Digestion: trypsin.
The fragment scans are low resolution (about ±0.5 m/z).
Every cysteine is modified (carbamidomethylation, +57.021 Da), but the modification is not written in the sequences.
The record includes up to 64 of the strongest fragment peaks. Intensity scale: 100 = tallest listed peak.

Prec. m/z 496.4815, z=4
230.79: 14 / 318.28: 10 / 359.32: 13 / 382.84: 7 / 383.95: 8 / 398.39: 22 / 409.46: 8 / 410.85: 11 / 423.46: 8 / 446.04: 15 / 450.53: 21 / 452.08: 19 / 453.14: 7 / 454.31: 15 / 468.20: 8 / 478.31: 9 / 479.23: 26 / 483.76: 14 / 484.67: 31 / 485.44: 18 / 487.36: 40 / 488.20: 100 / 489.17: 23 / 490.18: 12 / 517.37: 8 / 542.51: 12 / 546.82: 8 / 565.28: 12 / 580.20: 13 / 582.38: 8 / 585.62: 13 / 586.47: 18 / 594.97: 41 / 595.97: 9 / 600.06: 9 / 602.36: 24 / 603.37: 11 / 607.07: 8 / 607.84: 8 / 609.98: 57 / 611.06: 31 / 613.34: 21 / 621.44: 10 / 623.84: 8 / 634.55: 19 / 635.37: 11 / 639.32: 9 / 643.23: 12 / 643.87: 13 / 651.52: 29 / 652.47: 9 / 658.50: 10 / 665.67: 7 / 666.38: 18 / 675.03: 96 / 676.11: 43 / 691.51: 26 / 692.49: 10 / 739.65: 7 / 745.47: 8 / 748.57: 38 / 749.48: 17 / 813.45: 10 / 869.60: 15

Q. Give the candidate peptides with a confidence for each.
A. KDPFFCGHDNYDQLVK
Estimated confidence: 0.99

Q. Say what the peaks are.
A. y3 +LVK at 359.32, y4 +Q at 487.36, y5 +D at 602.36, y10 2+ at 594.97, y11 2+ +C at 675.03, y12 2+ +F at 748.57, b4 at 488.20, b5 2+ +F at 318.28, b6 2+ +C at 398.39, b10 2+ at 609.98, b11 2+ +Y at 691.51, b14 2+ +DQL at 869.60, b4 M+1 at 489.17, y5 M+1 at 603.37

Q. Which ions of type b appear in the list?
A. b4, b5, b6, b10, b11 and b14.

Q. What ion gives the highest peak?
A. The peak at m/z 488.20 is assigned to b4, which represents the first 4 residues (KDPF), charge 1+.

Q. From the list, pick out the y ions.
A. y3, y4, y5, y10, y11 and y12.